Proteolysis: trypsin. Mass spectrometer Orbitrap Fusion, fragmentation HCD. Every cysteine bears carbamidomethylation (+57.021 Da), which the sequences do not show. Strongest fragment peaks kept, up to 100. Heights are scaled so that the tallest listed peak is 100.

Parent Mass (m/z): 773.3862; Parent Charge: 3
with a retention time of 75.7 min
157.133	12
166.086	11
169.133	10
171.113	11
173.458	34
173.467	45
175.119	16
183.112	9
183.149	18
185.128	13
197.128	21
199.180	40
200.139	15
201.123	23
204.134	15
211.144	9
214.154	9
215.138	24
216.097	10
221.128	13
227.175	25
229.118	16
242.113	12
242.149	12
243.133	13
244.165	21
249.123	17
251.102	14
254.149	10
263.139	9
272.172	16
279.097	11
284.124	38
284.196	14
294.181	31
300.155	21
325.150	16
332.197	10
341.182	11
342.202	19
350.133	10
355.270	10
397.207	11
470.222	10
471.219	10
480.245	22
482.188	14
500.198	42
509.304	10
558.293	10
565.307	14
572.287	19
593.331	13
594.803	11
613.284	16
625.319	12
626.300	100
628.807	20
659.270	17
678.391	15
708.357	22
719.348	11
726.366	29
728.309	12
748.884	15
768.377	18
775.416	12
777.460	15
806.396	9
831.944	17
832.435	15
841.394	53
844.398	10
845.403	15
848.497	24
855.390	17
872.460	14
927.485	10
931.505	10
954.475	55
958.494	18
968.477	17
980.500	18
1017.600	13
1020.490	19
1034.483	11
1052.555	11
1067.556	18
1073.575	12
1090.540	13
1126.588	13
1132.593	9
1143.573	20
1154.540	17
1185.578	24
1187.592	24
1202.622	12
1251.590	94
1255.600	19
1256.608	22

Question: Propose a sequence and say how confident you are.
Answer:
* ILDPGETDILPGELM[+15.9949]DIGEFK (99%)

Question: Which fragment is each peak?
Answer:
y11++ 626.30
y11 1251.59
b9 954.48
b8 841.39
internal PGETD 500.20
a2 199.18
internal PGE 284.12
y2 294.18
b7 726.37
b2 227.18
y11-CH4SO 1187.59
y6 708.36
y4 480.25
internal GEL 300.16
b3 342.20
b10 1067.56
y8 968.48
y10 1154.54
internal PGELM[+15.9949]D 659.27
y7 855.39
internal PGETDI 613.28
y10-CH4SO 1090.54
y5 593.33
b6 625.32
internal LPGE 397.21

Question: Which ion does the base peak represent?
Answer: m/z 626.300 corresponds to y11++, i.e. the last 11 residues (PGELMDIGEFK), charge 2+.

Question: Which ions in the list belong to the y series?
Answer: y2, y4, y5, y6, y7, y8, y10 and y11.

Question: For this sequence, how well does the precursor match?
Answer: Calculated m/z 773.3873 implies an error of -1.4 ppm.